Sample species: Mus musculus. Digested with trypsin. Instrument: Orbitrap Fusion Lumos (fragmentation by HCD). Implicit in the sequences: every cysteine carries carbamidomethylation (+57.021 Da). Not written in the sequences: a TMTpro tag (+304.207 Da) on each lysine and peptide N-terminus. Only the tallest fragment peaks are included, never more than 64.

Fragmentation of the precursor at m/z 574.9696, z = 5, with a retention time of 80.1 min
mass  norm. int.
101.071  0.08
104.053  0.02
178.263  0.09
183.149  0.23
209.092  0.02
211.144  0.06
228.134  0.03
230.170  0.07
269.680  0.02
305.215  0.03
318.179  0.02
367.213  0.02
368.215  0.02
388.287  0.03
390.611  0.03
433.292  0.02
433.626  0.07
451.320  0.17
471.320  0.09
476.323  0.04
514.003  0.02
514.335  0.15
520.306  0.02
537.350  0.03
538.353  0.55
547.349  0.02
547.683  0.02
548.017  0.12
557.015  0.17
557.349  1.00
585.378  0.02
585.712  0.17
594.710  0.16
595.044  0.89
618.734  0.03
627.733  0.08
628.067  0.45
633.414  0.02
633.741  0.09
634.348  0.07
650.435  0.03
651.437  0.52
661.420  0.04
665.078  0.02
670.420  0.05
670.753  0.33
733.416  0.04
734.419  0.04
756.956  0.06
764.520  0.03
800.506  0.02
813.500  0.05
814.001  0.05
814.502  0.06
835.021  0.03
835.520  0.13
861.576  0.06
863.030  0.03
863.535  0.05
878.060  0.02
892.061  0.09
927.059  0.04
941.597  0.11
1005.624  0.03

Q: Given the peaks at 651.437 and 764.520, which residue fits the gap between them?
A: The observed gap, 113.083, agrees with the residue mass of leucine or isoleucine (L/I), 113.084.

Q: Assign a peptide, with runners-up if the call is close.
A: KKELEEIVQPIISK
Match confidence: firm, 99%

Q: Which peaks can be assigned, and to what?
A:
  451.320 y1
  538.353 y2
  269.680 y2^2+
  651.437 y3
  764.520 y4
  861.576 y5
  390.611 b2^3+
  433.626 b3^3+
  471.320 b4^3+
  514.335 b5^3+
  835.520 b6^2+
  557.349 b6^3+
  892.061 b7^2+
  595.044 b7^3+
  941.597 b8^2+
  628.067 b8^3+
  1005.624 b9^2+
  670.753 b9^3+
  183.149 internal PI-28
  211.144 internal PI
  228.134 internal VQ
  101.071 immonium Q
  305.215 intact tag

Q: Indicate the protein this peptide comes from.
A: Endoplasmic reticulum chaperone BiP (Hspa5, P20029), residues 621 to 634.

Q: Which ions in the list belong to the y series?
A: y1, y2, y3, y4 and y5.

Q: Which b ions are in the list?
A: b2, b3, b4, b5, b6, b7, b8 and b9.